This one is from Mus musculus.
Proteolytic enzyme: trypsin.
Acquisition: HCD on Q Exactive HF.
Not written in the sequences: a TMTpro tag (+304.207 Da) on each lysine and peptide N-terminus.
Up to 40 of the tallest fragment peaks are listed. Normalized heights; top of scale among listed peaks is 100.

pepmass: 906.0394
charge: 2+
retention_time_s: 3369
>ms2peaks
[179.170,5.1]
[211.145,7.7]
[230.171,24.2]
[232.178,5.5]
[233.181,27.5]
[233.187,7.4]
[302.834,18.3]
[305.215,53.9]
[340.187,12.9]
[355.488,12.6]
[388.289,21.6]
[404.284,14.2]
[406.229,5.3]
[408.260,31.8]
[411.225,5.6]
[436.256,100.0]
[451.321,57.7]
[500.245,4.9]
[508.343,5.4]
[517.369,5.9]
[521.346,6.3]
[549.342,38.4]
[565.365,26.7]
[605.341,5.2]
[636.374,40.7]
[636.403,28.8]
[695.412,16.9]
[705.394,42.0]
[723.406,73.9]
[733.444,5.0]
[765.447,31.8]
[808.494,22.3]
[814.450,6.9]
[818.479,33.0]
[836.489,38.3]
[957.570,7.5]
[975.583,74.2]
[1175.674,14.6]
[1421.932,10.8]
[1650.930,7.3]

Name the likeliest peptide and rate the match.
MISSLPIEANK - near certain

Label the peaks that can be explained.
internal-LP = 211.15; intact tag = 305.22; internal-PIE = 340.19; a1 = 408.26; internal-PIEA = 411.23; b1 = 436.26; y1 = 451.32; a2 = 521.35; b2 = 549.34; y2 = 565.37; b3 = 636.37; y3 = 636.40; a4 = 695.41; b4-H2O = 705.39; b4 = 723.41; y4 = 765.45; a5 = 808.49; b5-H2O = 818.48; b5 = 836.49; y6-H2O = 957.57; y6 = 975.58; b8 = 1175.67

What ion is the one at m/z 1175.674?
That peak, m/z 1175.674, is b8: the first 8 residues (MISSLPIE), charge 1+.

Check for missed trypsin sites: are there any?
None were missed.

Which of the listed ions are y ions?
y1, y2, y3, y4 and y6.

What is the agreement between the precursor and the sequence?
Compared with the calculated m/z (906.0333), the error amounts to +6.8 ppm.